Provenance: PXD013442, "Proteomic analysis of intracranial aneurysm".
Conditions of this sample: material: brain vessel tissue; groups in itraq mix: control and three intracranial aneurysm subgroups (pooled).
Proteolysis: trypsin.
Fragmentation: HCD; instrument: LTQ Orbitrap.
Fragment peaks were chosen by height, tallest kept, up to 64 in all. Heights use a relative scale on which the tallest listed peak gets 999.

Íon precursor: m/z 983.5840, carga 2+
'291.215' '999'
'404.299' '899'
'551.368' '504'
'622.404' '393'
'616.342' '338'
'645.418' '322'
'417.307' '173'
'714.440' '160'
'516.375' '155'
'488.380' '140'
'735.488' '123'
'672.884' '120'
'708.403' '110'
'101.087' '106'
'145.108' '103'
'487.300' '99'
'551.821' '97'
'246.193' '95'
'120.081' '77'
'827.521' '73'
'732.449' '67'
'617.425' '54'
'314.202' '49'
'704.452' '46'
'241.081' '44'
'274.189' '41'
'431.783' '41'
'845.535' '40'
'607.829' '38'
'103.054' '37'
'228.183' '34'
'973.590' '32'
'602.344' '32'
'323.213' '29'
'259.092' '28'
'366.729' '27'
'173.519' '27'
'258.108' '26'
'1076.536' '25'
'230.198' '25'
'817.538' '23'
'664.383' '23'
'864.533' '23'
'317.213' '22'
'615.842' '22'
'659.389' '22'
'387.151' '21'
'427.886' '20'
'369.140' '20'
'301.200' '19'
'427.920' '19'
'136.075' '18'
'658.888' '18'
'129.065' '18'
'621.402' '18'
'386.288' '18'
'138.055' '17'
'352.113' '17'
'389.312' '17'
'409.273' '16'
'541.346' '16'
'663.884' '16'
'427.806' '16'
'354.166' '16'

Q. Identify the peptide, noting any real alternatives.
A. [iTRAQ4plex]-K[iTRAQ4plex]VESLQEEIAFLK[iTRAQ4plex] [0.99]

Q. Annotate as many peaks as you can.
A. {"Imm-F": 120.081, "tag ion": 145.108, "EE-H2O internal": 241.081, "QE internal": 258.108, "EE internal": 259.092, "y1-NH3": 274.189, "y1": 291.215, "QEE-H2O internal": 369.140, "y2-H2O": 386.288, "QEE internal": 387.151, "a1": 389.312, "y2": 404.299, "b1": 417.307, "b6²⁺": 487.300, "a2": 488.380, "b2": 516.375, "y3": 551.368, "b7²⁺": 551.821, "b8-NH3²⁺": 607.829, "b8²⁺": 616.342, "a3": 617.425, "y4": 622.404, "b3": 645.418, "b9-H2O²⁺": 663.884, "b9-H2O²⁺ 13C": 664.383, "b9²⁺": 672.884, "a4": 704.452, "b10²⁺": 708.403, "b4-H2O": 714.440, "b4": 732.449, "y5": 735.488, "a5": 817.538, "b5-H2O": 827.521, "b5": 845.535, "y6": 864.533, "b6": 973.590}

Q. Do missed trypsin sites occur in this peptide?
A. 1, after K1.